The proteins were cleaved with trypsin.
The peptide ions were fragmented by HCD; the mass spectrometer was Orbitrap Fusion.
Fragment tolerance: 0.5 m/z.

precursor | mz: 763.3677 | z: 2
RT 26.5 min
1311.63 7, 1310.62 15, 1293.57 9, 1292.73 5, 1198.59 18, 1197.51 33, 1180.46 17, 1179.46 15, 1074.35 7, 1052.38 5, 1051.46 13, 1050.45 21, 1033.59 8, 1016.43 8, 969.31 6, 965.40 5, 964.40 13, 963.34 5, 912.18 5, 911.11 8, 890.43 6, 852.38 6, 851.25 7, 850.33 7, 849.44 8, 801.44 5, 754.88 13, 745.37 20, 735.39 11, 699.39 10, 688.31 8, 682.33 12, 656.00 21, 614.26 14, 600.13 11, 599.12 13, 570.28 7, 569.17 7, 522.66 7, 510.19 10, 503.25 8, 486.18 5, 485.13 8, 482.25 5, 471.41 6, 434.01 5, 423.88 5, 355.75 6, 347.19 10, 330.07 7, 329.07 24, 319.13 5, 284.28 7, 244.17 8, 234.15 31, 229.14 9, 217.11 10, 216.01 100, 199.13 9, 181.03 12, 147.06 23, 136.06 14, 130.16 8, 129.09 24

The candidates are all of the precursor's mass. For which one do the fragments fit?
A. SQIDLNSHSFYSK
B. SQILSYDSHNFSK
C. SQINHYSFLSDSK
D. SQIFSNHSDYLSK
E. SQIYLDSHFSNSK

Answer: D
b and y ions matched: 11 for A, 9 for B, 9 for C, 17 for D and 9 for E.

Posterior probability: 99%
Annotated peaks: 129.09 y1-18, 136.06 Y immonium, 147.06 y1, 199.13 b2-17, 216.01 b2, 234.15 y2, 329.07 b3, 347.19 y3, 482.25 y8^2+, 510.19 y4, 656.00 y11^2+, 849.44 y7, 963.34 y8, 1016.43 b9, 1050.45 y9, 1051.46 y9 M+1, 1179.46 b10, 1180.46 y10-17, 1197.51 y10, 1198.59 y10 M+1, 1293.57 y11-17, 1310.62 y11, 1311.63 y11 M+1